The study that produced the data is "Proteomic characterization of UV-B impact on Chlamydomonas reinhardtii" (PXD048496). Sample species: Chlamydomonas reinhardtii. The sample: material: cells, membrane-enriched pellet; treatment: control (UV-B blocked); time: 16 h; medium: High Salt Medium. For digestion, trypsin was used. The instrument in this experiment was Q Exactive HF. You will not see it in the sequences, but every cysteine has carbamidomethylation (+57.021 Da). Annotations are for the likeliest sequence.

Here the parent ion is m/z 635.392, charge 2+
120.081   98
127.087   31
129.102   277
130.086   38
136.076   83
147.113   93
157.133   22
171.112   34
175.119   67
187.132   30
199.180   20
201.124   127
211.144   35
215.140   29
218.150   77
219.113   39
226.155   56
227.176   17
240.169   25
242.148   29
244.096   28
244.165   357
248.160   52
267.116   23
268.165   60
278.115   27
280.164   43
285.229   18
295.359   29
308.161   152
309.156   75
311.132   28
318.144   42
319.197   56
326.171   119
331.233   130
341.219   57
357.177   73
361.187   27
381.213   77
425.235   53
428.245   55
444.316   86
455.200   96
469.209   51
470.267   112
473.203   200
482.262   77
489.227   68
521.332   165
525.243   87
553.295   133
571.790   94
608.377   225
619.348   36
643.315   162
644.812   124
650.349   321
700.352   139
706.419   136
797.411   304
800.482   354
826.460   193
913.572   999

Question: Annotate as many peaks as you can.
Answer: y1 +K (147.11) | y2 +A (218.15) | y3 +L (331.23) | y4 +L (444.32) | y7 +ENL (800.48) | y8 +L (913.57) | y9²⁺ +K (521.33) | b7 (826.46) | y1-H2O (129.10) | y1-NH3 (130.09) | a2 (201.12) | internal NLL (341.22) | internal LEN (357.18)

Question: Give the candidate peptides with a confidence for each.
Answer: DLKLENLLLAK - secure, 99%